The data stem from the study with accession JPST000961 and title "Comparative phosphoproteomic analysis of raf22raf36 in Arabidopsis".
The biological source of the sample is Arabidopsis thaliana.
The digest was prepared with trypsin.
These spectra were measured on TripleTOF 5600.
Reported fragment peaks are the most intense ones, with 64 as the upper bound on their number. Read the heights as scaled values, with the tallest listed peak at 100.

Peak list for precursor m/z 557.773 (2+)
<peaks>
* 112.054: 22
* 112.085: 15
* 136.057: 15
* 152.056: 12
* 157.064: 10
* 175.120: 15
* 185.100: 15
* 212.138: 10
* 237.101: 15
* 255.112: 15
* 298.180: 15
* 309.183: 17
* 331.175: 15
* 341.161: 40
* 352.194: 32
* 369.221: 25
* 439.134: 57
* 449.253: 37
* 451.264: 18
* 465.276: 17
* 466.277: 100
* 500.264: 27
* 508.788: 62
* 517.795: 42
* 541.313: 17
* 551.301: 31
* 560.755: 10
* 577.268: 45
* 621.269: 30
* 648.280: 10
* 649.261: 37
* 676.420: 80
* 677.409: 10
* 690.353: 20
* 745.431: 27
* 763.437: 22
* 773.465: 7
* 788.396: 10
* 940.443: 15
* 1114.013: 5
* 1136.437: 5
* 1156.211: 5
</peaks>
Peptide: DRS(+79.97)PLPPPR - 99%
Molecular formula: C45H76N15O16P
Theoretical neutral mass: 1113.5332 Da
Bond coverage: 5 of 8
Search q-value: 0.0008
Observed mass: 1113.531 Da
Order not fixed by the main ion series: R2-S3, P4-L5
Fragment matches: 175.120 is y1, 255.112 is b2-NH3, 341.161 is b3-H3PO4, 352.194 is y3-NH3, 369.221 is y3, 439.134 is b3, 449.253 is y4-NH3, 451.264 is y8-H3PO4²⁺, 466.277 is y4, 500.264 is y8²⁺, 508.788 is precursor-H3PO4²⁺, 551.301 is b5-H3PO4, 649.261 is b5, 676.420 is y6, 745.431 is y7-H3PO4, 940.443 is b8